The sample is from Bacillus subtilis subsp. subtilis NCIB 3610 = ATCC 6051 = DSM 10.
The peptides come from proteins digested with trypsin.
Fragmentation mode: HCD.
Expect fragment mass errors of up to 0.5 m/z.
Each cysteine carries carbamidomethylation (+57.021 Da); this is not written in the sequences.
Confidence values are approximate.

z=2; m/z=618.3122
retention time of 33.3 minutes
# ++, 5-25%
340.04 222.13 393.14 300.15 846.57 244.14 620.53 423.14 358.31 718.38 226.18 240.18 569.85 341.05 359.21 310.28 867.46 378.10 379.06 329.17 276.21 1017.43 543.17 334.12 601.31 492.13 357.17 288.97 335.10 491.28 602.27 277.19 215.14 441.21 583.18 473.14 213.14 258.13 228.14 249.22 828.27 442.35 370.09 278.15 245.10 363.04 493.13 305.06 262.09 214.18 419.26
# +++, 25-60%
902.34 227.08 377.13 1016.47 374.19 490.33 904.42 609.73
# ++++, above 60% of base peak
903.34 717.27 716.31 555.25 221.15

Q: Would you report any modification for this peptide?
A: No modification to report.

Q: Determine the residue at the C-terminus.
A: Residue: lysine (K).

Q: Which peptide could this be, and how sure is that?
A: GYLGEPELTEK (confidence 99%)

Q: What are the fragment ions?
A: 221.15 (b(2)) | 258.13 (y(2)-H2O) | 276.21 (y(2)) | 310.28 (y(5)²⁺) | 334.12 (b(3)) | 377.13 (y(3)) | 378.10 (y(3) 13C) | 423.14 (y(7)²⁺) | 490.33 (y(4)) | 491.28 (y(4) 13C) | 716.31 (y(6)) | 902.34 (y(8))